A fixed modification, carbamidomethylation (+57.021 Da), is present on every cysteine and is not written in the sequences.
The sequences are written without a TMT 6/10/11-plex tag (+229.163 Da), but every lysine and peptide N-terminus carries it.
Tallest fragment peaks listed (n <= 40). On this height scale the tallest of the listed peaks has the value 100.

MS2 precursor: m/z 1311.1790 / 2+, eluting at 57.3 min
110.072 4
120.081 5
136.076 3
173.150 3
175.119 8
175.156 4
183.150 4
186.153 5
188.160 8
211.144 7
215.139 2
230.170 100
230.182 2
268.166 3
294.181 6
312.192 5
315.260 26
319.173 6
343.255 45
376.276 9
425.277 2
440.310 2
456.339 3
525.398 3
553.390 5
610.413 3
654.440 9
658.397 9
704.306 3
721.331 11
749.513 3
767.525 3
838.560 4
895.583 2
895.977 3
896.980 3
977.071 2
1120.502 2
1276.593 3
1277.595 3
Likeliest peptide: LPLTLAGASYEGVAVNDCIESGR
Match confidence: secure
Theoretical neutral mass: 2620.3370 Da | Intensity explained: 80%
Marked peaks: 136.08 is immonium Y, 175.12 is y1, 183.15 is int PL-CO, 211.14 is int PL, 215.14 is int LT, 230.17 is cleaved tag, 294.18 is int PLT-H2O, 312.19 is int PLT, 315.26 is a1, 319.17 is y3, 343.26 is b1, 425.28 is int PLTL, 440.31 is b2, 525.40 is a3, 553.39 is b3, 654.44 is b4, 704.31 is y6-NH3, 721.33 is y6, 749.51 is b5-H2O, 767.53 is b5, 838.56 is b6, 895.58 is b7, 1120.50 is y10, 1276.59 is y12, 1277.60 is y12 iso1

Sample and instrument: The biological source of the sample is Mus musculus. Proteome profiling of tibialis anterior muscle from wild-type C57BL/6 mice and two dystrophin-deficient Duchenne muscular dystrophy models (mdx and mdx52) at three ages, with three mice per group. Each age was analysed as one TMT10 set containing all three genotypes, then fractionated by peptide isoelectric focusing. The sample: strain: C57BL/6 background; material: tibialis anterior muscle; health: mixed: healthy and Duchenne muscular dystrophy models; time: 16 weeks of age; multiplexed genotypes: wild type, mdx, mdx52 (3 mice each); fraction: IEF fraction 28. Digestion enzyme: trypsin. Spectra were acquired by HCD fragmentation; the instrument was Q Exactive.